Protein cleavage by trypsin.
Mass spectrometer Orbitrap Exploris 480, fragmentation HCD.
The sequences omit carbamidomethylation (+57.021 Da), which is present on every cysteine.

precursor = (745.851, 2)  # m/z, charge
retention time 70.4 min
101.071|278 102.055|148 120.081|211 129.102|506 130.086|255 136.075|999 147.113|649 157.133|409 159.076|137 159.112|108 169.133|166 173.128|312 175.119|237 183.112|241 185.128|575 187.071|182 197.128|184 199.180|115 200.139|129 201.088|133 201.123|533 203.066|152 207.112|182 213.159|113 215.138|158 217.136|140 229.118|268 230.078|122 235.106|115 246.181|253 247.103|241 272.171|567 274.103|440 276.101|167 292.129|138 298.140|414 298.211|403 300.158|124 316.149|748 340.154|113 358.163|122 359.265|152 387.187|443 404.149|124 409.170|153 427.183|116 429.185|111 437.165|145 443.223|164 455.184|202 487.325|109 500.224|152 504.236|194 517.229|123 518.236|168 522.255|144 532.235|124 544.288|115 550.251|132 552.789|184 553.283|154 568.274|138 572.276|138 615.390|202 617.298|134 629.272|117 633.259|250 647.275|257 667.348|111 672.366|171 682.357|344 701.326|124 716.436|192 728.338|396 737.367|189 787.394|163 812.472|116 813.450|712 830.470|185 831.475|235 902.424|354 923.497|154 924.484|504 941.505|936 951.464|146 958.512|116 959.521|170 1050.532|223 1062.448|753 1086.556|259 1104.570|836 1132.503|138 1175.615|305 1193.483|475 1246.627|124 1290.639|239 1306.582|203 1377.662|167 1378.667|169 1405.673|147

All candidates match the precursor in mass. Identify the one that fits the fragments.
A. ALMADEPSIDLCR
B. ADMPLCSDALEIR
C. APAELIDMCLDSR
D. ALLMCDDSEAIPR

D
Ion matches (b and y): 4 for A, 2 for B, 1 for C and 10 for D.

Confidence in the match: near certain
Labelled peaks: 102.055 is immonium E | 157.133 is a2 | 175.119 is y1 | 185.128 is b2 | 272.171 is y2 | 298.211 is b3 | 672.366 is y6 | 701.326 is y12-H2O^2 | 787.394 is y7 | 902.424 is y8 | 1062.448 is y9 | 1193.483 is y10 | 1306.582 is y11